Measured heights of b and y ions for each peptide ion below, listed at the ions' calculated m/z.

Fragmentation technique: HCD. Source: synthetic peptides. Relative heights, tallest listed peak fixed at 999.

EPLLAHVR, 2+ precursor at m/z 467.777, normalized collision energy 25
(175.119,150) [y1]
(227.103,20) [b2]
(241.645,30) [y4^2+]
(274.187,150) [y2]
(298.187,160) [y5^2+]
(340.187,20) [b3]
(354.729,180) [y6^2+]
(403.256,210) [y7^2+]
(411.246,529) [y3]
(453.271,20) [b4]
(482.283,999) [y4]
(595.367,370) [y5]
(708.452,270) [y6]

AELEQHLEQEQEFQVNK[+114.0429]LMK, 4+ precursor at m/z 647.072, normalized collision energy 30
(147.113,350) [y1]
(201.087,999) [b2]
(278.153,220) [y2]
(314.171,80) [b3]
(391.237,110) [y3]
(423.747,80) [y6^2+]
(443.214,70) [b4]
(539.762,50) [b9^2+]
(561.310,170) [y8^2+]
(604.283,110) [b10^2+]
(625.832,60) [y9^2+]
(668.312,220) [b11^2+]
(732.834,200) [b12^2+]
(747.418,809) [y5]
(758.039,120) [y17^3+]
(795.734,290) [y18^3+]
(818.412,70) [y12^2+]
(821.415,100) [b7]
(846.487,799) [y6]
(882.933,100) [y13^2+]
(950.458,100) [b8]
(974.545,559) [y7]
(1121.614,300) [y8]
(1136.555,140) [y17^2+]
(1250.656,100) [y9]

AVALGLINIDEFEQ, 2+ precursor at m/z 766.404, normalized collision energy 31
(147.076,999) [y1]
(171.113,200) [b2]
(242.150,400) [b3]
(276.119,160) [y2]
(355.234,150) [b4]
(412.255,280) [b5]
(423.187,150) [y3]
(525.340,480) [b6]
(638.424,150) [b7]
(667.257,50) [y5]
(752.466,100) [b8]
(865.551,130) [b9]
(1007.468,40) [y8]
(1109.620,80) [b11]

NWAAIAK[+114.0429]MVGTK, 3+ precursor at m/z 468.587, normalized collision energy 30
(147.113,320) [y1]
(248.160,140) [y2]
(301.130,470) [b2]
(305.182,949) [y3]
(372.167,280) [b3]
(389.218,210) [y6^2+]
(404.250,559) [y4]
(424.737,360) [y7^2+]
(443.204,210) [b4]
(481.279,430) [y8^2+]
(516.797,240) [y9^2+]
(535.291,899) [y5]
(552.316,360) [y10^2+]
(627.325,70) [b6]
(645.355,120) [y11^2+]
(777.429,380) [y6]
(848.466,999) [y7]
(961.550,230) [y8]
(1032.587,130) [y9]